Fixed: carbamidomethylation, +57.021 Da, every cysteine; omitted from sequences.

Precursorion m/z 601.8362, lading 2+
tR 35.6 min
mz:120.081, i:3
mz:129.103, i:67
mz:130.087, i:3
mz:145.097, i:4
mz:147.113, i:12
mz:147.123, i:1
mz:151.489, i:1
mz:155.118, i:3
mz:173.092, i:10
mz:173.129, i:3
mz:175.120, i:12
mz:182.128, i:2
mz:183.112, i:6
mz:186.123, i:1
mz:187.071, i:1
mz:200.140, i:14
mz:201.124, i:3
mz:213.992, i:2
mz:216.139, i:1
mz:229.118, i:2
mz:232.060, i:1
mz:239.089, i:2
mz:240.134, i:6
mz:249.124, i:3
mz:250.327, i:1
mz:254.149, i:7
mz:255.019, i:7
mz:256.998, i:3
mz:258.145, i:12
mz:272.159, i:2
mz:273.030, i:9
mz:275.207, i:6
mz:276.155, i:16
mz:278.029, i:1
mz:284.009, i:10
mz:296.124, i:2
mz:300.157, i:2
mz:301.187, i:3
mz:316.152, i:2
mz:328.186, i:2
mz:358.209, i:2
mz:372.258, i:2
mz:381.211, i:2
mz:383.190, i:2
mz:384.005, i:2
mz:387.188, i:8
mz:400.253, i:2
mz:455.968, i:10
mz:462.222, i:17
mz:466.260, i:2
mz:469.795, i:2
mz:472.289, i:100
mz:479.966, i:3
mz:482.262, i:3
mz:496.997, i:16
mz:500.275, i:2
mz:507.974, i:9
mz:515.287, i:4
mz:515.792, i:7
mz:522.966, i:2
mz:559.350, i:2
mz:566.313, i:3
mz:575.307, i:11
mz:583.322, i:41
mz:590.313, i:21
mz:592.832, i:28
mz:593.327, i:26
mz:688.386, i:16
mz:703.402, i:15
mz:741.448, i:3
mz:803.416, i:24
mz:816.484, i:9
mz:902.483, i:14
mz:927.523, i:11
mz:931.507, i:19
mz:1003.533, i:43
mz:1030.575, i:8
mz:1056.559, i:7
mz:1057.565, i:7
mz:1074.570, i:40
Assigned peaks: 147.11 y1 | 276.16 y2 | 462.22 y4 | 575.31 y5 | 688.39 y6 | 803.42 y7 | 902.48 y8 | 1003.53 y9 | 1074.57 y10 | 200.14 b2 | 301.19 b3 | 400.25 b4 | 515.29 b5 | 258.15 b5(2+) | 741.45 b7 | 927.52 b9 | 1056.56 b10 | 129.10 y1-H2O | 130.09 y1-NH3 | 387.19 y3-H2O | 182.13 b2-H2O | 183.11 b2-NH3 | 592.83 prec-H2O(2+) | 593.33 prec-NH3(2+) | 145.10 int AT-CO | 173.09 int AT | 173.13 int TV-CO | 187.07 int GE | 201.12 int TV | 229.12 int N[+0.9840]L | 254.15 int ATV-H2O | 272.16 int ATV | 300.16 int LGE | 316.15 int TVN[+0.9840] | 328.19 int VN[+0.9840]L | 1057.57 b10+i
Proposed sequence: KATVN[+0.9840]LLGEEK - firm
Formula: C52H91N13O19
Calculated mass: 1201.6554 Da
Intensity explained: 55%
Bond coverage: 9 of 10
From protein: Receptor expression-enhancing protein 5 (REEP5, Q00765)
Organism: Homo sapiens
Measured neutral mass: 1201.658 Da
Order not fixed by the main ion series: G8-E9

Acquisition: The biological source of the sample is Homo sapiens. Digestion: trypsin. The spectra were recorded with HCD fragmentation.